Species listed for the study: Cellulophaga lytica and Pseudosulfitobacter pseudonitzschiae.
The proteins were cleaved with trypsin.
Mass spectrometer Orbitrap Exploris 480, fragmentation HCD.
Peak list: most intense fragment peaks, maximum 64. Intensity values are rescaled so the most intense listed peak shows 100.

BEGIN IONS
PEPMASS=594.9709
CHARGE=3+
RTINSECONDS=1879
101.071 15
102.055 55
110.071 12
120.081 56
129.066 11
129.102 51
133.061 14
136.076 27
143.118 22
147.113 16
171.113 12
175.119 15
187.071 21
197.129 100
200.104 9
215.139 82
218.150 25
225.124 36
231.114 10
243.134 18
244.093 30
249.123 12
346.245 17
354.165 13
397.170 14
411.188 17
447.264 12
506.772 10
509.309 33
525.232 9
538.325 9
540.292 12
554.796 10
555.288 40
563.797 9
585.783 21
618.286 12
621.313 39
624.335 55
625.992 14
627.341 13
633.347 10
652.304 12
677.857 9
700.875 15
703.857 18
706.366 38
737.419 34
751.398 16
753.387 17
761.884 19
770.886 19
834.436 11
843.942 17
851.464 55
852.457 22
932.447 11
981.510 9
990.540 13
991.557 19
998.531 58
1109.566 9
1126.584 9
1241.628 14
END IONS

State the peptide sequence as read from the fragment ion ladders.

The precursor appears at m/z 594.9709 with charge 3+; its neutral mass is 1781.891 Da.

Stepping through the y ions from the C-terminus, beginning from water plus a proton (19.018):
y1 147.113: +128.095 = K
y2 218.150: +71.037 = A
y3 346.245: +128.095 = K
y4 509.309: +163.064 = Y
y5 624.335: +115.026 = D
y6 737.419: +113.084 = L/I
y7 851.464: +114.045 = N
y8 998.531: +147.067 = F
y9 1126.584: +128.053 = Q
Whole peptide (MH+) minus the last y ion: 656.31 = a gap, left open

What the steps support is (656.31 Da)QFNLDYKAK; they leave the rest open. Each L may be isoleucine.

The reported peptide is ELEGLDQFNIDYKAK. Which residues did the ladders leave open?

ELEGLD weighs 656.302, for the gap of 656.31.
Calculated mass 1781.884 Da; observed 1781.891 Da.

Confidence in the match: 99%
Peak labels:
147.113 → y1
218.150 → y2
346.245 → y3
509.309 → y4
624.335 → y5
737.419 → y6
851.464 → y7
998.531 → y8
1126.584 → y9
563.797 → y9++
621.313 → y10++
677.857 → y11++
706.366 → y12++
770.886 → y13++
243.134 → b2
129.102 → y1-H2O
834.436 → y7-NH3
981.510 → y8-NH3
1109.566 → y9-NH3
554.796 → y9-H2O++
555.288 → y9-NH3++
761.884 → y13-H2O++
225.124 → b2-H2O
354.165 → b3-H2O
411.188 → b4-H2O
102.055 → a1
215.139 → a2
143.118 → internal-GL-CO
171.113 → internal-GL
187.071 → internal-EG
244.093 → internal-DQ
101.071 → immonium Q
120.081 → immonium F
136.076 → immonium Y